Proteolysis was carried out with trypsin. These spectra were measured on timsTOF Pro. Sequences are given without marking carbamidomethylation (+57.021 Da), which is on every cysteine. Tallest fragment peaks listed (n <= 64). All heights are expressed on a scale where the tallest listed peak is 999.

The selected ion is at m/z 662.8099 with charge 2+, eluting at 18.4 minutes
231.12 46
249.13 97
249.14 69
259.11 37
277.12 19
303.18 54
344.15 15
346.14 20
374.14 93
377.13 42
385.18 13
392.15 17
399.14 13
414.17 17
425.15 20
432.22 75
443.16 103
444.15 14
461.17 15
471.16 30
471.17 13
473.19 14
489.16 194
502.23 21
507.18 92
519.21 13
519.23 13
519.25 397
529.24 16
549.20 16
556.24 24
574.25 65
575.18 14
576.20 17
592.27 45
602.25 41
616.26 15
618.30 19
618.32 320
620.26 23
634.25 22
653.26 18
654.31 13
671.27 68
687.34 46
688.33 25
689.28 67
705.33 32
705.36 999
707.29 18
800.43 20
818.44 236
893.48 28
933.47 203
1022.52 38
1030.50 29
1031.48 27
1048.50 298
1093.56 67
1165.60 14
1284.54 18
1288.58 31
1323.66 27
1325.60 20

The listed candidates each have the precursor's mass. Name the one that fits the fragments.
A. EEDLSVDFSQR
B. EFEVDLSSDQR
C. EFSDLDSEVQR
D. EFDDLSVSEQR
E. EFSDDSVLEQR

D, which is EFDDLSVSEQR. Per candidate, the matched b and y ions number 2 for A, 6 for B, 6 for C, 13 for D and 4 for E.

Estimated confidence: high
Ions assigned:
* 303.18 = y2
* 432.22 = y3
* 519.25 = y4
* 618.32 = y5
* 705.36 = y6
* 818.44 = y7
* 933.47 = y8
* 1048.50 = y9
* 277.12 = b2
* 392.15 = b3
* 507.18 = b4
* 620.26 = b5
* 707.29 = b6
* 502.23 = y4-NH3
* 687.34 = y6-H2O
* 688.33 = y6-NH3
* 800.43 = y7-H2O
* 1030.50 = y9-H2O
* 1031.48 = y9-NH3
* 259.11 = b2-H2O
* 374.14 = b3-H2O
* 489.16 = b4-H2O
* 602.25 = b5-H2O
* 689.28 = b6-H2O
* 249.13 = a2
* 592.27 = a5
* 344.15 = int. DDL